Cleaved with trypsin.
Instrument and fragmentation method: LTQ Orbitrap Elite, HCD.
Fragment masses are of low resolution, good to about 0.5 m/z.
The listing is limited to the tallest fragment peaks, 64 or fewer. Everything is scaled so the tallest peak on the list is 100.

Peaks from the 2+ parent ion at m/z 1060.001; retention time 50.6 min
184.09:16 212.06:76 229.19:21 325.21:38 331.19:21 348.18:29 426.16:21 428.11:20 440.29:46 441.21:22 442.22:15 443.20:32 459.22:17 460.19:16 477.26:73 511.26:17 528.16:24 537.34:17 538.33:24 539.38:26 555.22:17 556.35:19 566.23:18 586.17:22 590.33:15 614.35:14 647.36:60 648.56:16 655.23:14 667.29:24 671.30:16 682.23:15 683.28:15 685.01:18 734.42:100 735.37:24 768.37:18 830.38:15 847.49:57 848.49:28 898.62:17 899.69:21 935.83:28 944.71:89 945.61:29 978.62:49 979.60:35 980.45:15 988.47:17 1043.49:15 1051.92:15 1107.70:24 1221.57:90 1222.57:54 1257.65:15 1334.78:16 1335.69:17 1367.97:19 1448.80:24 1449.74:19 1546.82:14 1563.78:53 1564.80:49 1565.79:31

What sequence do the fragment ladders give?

In neutral form, the 2+ precursor at m/z 1060.001 has a mass of 2117.987 Da.

The y-ion series, read from the C-terminus, with a start of 19.018 (water plus a proton):
y? 348.18: +329.16 = an unassigned stretch
y? 477.26: +129.08 = E
y? 590.33: +113.07 = L/I
y? 647.36: +57.03 = G
y? 734.42: +87.06 = S
y? 847.49: +113.07 = L/I
y? 978.62: +131.13 = M
y? 1107.70: +129.08 = E
y? 1221.57: +113.87 = N
y? 1334.78: +113.21 = L/I
y? 1448.80: +114.02 = N
y? 1563.78: +114.98 = D
What is left from the last y ion to MH+: 555.21 = an unassigned stretch

Beginning at a proton (1.007), read the b ions from the N-terminus:
b? 443.20: +442.19 = an unassigned stretch
b? 556.35: +113.15 = L/I
b? 671.30: +114.95 = D

That gives [442.19]LDNLNEMLSGLE[329.16]; these steps do not settle the rest. L is written for L/I.

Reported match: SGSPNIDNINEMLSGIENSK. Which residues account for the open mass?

442.19: SGSPN, 442.181 by calculation
329.16: NSK, 329.170 by calculation
The whole peptide comes to 2117.990 Da, against 2117.987 measured.

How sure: 0.99
Matched peaks: 331.19 = y3-17, 348.18 = y3, 426.16 = b5-17, 443.20 = b5, 459.22 = y4-18, 477.26 = y4, 538.33 = b6-18, 539.38 = b6-17, 556.35 = b6, 590.33 = y5, 647.36 = y6, 671.30 = b7, 734.42 = y7, 735.37 = y7 M+1, 768.37 = b8-17, 847.49 = y8, 848.49 = y8 M+1, 944.71 = y17(2+), 978.62 = y9, 979.60 = y9 M+1, 988.47 = y18(2+), 1107.70 = y10, 1221.57 = y11, 1222.57 = y11 M+1, 1334.78 = y12, 1448.80 = y13, 1449.74 = y13 M+1, 1546.82 = y14-17, 1563.78 = y14, 1564.80 = y14 M+1